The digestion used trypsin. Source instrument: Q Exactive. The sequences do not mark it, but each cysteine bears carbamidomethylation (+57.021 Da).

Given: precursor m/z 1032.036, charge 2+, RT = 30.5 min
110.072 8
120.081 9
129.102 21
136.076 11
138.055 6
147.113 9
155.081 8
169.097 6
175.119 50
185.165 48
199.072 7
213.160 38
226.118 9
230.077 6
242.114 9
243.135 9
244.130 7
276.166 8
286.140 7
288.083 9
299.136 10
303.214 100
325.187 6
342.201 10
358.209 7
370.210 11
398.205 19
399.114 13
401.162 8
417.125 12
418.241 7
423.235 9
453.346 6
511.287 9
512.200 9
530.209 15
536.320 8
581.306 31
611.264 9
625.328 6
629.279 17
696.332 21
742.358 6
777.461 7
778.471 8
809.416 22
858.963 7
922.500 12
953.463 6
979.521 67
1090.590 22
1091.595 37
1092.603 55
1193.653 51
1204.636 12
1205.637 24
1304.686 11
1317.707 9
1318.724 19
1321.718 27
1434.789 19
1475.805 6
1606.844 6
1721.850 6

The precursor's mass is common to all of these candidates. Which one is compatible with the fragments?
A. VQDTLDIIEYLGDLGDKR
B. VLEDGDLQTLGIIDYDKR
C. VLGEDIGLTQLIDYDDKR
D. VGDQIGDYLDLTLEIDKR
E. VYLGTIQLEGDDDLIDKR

The answer is B. Matched b and y ions stand at 3 for A, 17 for B, 5 for C, 3 for D and 3 for E.

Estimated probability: 0.99
Peak annotations: 136.076 imm. Y, 175.119 y1, 185.165 a2, 213.160 b2, 243.135 LE internal, 244.130 DK internal, 286.140 GDL internal, 288.083 DGD internal, 303.214 y2, 342.201 b3, 417.125 EDGD internal, 418.241 y3, 581.306 y4, 611.264 b6-H2O, 629.279 b6, 696.332 y5, 742.358 b7, 809.416 y6, 922.500 y7, 953.463 b9-H2O, 979.521 y8, 1092.603 y9, 1193.653 y10, 1304.686 y11-NH3, 1321.718 y11, 1434.789 y12, 1606.844 y14